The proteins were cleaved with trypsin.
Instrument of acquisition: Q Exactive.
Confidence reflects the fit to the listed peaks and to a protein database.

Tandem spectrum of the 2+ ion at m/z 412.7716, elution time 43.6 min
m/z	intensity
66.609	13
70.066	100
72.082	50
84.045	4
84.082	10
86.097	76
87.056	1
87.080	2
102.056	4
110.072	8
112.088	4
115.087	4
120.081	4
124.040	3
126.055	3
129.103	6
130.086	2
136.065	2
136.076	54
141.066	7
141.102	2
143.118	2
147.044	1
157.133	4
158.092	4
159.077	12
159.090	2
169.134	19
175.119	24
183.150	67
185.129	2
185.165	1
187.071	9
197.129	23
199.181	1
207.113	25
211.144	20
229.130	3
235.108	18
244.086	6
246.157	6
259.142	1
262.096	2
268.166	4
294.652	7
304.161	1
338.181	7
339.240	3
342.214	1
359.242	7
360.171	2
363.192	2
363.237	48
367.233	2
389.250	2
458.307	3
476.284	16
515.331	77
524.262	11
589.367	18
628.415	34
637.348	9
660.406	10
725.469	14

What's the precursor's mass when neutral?
With 1.00728 as the proton mass, (m/z − 1.00728) × 2 = 823.529 Da.

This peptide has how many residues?
8 residues long.

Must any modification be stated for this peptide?
No, none to report.

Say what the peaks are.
{"175.119": "y1 +R", "246.157": "y2 +A", "359.242": "y3 +I", "458.307": "y4 +V", "515.331": "y5 +G", "628.415": "y6 +I", "725.469": "y7 +P", "363.237": "y7²⁺", "197.129": "b2 +VP", "367.233": "b4 +IG", "158.092": "y1-NH3", "229.130": "y2-NH3", "342.214": "y3-NH3", "169.134": "a2", "339.240": "a4", "157.133": "internal IA-CO", "183.150": "internal PI-CO", "185.129": "internal IA", "211.144": "internal PI", "268.166": "internal PIG", "70.066": "imm P", "72.082": "imm V", "86.097": "imm L/I", "112.088": "imm R-NH3"}

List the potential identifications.
VPIGVIAR - 0.99

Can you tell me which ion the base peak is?
The peak at m/z 70.066 is assigned to imm P, which represents the immonium ion of proline.

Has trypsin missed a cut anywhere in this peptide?
Count: 0.

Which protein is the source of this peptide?
Probable nicotinate-nucleotide adenylyltransferase (nadD, A1B1M9), residues 133 to 140.